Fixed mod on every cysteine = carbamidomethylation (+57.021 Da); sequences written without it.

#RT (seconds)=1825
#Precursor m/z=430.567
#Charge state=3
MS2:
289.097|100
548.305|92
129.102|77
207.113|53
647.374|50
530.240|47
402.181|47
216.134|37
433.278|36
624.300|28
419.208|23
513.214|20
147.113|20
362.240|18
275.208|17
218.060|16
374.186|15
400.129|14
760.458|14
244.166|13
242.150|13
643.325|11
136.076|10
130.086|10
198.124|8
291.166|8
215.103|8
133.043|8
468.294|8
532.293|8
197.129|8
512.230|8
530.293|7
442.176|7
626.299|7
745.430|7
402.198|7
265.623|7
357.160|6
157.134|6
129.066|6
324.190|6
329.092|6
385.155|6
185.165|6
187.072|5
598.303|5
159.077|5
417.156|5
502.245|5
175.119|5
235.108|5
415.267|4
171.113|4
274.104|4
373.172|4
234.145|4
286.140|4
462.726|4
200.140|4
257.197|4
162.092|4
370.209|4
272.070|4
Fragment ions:
289.097,b3
548.305,y5
129.102,y1-H2O
647.374,y6
530.240,b5
402.181,b4
216.134,int SK
433.278,y4
513.214,b5-NH3
147.113,y1
362.240,y3
275.208,y2
218.060,b2
374.186,a4
760.458,y7
242.150,int LQ
643.325,b6
130.086,y1-NH3
198.124,int SK-H2O
215.103,int VD
133.043,a1
512.230,b5-H2O
530.293,y5-H2O
626.299,b6-NH3
402.198,int DASK
129.066,int GA
324.190,y6^2
187.072,int DA
159.077,int AS
502.245,a5
415.267,y4-H2O
274.104,int DAS
373.172,int VDAS
286.140,int VDA
257.197,y2-H2O
370.209,int GALQ
Call: CGALQIVDASKK 0.99
Elemental formula: C54H96N16O18S | Calculated monoisotopic mass: 1288.6809 Da | Protein's organism: Sulfurospirillum multivorans

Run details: The study's record names Sulfurospirillum multivorans and Sulfurospirillum cavolei NBRC 109482. Sample details: material: cells; extract: crude extract, short SDS gel cleanup. Proteins were digested with trypsin. Note that the data were acquired on Orbitrap Fusion with HCD fragmentation.